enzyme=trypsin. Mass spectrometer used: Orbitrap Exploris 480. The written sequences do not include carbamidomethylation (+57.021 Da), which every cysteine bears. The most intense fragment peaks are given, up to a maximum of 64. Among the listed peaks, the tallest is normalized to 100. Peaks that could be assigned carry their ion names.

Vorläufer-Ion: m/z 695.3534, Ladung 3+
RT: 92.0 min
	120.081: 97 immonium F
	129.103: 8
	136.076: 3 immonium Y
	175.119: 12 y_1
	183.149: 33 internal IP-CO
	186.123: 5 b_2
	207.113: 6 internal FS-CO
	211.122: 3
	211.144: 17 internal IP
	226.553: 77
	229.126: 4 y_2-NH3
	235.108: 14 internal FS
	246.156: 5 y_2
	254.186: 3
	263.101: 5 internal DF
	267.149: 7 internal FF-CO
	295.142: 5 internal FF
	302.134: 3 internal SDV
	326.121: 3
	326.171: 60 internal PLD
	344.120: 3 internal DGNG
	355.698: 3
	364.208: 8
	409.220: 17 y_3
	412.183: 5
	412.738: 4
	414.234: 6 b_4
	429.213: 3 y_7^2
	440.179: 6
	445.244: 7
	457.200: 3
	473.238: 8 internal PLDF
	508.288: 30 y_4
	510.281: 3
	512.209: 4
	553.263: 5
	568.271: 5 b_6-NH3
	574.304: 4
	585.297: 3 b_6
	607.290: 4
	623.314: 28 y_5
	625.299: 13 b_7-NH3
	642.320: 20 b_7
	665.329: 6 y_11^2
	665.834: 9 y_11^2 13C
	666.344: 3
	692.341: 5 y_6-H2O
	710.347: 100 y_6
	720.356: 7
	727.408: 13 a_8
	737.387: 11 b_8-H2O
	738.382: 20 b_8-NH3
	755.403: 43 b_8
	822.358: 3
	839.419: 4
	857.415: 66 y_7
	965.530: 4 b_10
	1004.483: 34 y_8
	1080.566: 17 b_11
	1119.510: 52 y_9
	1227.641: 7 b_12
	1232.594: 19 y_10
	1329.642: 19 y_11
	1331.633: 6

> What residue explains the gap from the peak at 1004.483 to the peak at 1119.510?
For a gap of 115.027, the match is aspartate (D), with residue mass 115.027.

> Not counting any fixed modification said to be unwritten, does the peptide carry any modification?
None.

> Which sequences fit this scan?
GKLDGNGIPLDFFSDVYAR
Confidence: very high

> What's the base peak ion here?
Assignment for m/z 710.347: y_6, i.e. the last 6 residues (SDVYAR), charge 1+.